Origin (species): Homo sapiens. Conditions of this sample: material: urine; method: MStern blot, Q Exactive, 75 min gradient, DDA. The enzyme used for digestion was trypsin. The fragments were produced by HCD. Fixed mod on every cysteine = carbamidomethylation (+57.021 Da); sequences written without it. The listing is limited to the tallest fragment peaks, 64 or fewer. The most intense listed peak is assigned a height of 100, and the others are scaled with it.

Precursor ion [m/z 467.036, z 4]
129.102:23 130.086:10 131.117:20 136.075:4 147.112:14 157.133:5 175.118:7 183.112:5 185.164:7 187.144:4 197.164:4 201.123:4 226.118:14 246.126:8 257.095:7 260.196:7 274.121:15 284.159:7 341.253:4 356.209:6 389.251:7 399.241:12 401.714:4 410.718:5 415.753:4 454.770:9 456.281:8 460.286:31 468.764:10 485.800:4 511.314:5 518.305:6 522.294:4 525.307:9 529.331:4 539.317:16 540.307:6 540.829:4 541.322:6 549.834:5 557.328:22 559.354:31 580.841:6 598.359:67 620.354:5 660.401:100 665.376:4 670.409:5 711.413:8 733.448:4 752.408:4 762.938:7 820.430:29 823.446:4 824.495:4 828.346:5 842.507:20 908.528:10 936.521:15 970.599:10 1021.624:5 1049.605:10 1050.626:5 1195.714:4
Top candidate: KLVDTLPQKPRESIIK
P(correct): 0.99
Could also be: -
Modifications: none | Calculated mass: 1864.1146 Da | Source protein: Uteroglobin (SCGB1A1, P11684)
Fragment assignments: 129.102 y1-H2O+ | 130.086 y1-NH3+ | 147.112 y1+ | 187.144 y3++ | 260.196 y2+ | 341.253 b3+ | 399.241 y10+++ | 456.281 b4+ | 485.800 y8++ | 529.331 a5+ | 539.317 b5-H2O+ | 540.829 y9-H2O++ | 541.322 y9-NH3++ | 549.834 y9++ | 557.328 b5+ | 598.359 y10++ | 670.409 b6+ | 762.938 y13++ | 824.495 y7-H2O+ | 842.507 y7+ | 970.599 y8+ | 1195.714 y10+